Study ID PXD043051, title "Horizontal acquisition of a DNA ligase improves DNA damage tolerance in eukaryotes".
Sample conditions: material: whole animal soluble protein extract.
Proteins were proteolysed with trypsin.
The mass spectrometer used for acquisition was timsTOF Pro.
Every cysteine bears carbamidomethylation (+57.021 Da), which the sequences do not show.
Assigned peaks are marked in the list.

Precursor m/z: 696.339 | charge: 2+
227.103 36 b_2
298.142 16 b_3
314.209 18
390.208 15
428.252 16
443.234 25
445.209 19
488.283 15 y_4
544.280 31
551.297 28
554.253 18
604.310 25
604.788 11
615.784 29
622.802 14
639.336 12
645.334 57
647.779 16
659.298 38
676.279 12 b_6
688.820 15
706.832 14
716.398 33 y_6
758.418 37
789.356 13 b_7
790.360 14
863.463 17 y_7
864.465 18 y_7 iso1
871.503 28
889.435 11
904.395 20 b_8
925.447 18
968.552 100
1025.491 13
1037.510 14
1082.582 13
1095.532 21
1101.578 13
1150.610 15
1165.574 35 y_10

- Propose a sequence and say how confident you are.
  {"PEAACFIDNVQK": "high"}